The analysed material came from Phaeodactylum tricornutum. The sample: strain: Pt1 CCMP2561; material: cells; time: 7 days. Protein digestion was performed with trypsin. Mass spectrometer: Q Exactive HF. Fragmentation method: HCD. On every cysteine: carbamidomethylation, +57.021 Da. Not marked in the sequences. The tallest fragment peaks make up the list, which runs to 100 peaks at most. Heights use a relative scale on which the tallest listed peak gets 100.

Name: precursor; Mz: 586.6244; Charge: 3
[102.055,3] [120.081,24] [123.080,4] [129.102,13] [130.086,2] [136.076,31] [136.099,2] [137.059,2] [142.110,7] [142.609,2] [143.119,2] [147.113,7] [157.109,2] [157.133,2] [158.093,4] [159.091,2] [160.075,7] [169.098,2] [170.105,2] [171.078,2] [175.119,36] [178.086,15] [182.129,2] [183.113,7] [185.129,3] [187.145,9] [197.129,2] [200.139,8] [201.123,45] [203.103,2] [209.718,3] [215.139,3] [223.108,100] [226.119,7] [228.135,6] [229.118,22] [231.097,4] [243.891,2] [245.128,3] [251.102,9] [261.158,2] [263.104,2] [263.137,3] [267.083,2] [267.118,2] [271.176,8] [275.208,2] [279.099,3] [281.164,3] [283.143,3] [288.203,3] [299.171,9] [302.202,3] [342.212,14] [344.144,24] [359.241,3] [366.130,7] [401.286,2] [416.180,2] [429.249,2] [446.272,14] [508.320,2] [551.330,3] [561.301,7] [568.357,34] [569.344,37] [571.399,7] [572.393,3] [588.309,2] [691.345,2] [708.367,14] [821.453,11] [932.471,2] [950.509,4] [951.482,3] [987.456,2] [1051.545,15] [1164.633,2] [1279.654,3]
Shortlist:
1. SYDLDITEIFDGNKK (secure, 99%)
Molecular formula: C78H120N18O28 | Calculated monoisotopic mass: 1756.8519 Da | Precursor error: -0.3 ppm | Matched intensity: 43% | Bonds covered: 11 of 14 | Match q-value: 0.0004
Marked peaks:
m/z 102.055: imm. E
m/z 120.081: imm. F
m/z 129.102: y_1-H2O
m/z 130.086: y_1-NH3
m/z 136.076: imm. Y
m/z 147.113: y_1
m/z 223.108: a_2
m/z 251.102: b_2
m/z 275.208: y_2
m/z 344.144: int DLD
m/z 366.130: b_3
m/z 429.249: y_4-NH3
m/z 446.272: y_4
m/z 561.301: y_5
m/z 691.345: y_6-NH3
m/z 708.367: y_6
m/z 821.453: y_7
m/z 1051.545: y_9
m/z 1164.633: y_10
m/z 1279.654: y_11